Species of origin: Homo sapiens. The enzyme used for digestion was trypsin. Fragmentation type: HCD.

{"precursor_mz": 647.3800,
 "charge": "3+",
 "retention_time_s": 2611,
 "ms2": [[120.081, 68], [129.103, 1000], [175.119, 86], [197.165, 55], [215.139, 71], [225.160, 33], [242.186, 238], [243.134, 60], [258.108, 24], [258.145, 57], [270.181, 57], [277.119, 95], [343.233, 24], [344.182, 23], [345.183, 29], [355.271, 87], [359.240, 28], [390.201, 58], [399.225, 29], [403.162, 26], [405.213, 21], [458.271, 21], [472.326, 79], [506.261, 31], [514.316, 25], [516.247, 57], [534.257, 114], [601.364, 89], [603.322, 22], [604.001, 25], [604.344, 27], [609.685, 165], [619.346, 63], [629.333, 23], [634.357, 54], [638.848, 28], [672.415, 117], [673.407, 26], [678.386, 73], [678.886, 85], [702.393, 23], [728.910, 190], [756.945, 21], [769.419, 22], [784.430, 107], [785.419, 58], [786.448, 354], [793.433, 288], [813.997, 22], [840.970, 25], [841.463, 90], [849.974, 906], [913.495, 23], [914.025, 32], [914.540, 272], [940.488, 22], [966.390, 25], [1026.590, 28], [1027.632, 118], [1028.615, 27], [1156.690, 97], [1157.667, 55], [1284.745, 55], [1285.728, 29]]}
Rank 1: LKIETAQELKNAEIALR
Posterior probability: 99%
Formula: C85H150N24O27; Matched intensity: 62%; Backbone bonds with an ion: 14 of 16; Protein: Nucleoporin p58/p45 (NUP58, Q9BVL2); Stretches of unproven order: Q7-E8, A15-L16
Fragment assignments: 849.974 is y15 2+, 786.448 is y7, 793.433 is y14 2+, 914.540 is y8, 242.186 is b2, 728.910 is y13 2+, 609.685 is y16 3+, 1027.632 is y9, 672.415 is y6, 784.430 is y14-H2O 2+, 841.463 is y15-NH3 2+, 601.364 is y5, 355.271 is b3, 175.119 is y1, 678.886 is y12 2+ isotope, 472.326 is y4, 678.386 is y12 2+, 215.139 is int. IE-CO, 243.134 is int. IE, 1284.745 is y11, 634.357 is y11-NH3 2+, 225.160 is b2-NH3, 914.025 is y16 2+, 1026.590 is b9, 359.240 is y3, 514.316 is y9 2+, 840.970 is y15-H2O 2+, 258.108 is int. QE, 913.495 is b8, 344.182 is int. IET, 769.419 is y7-NH3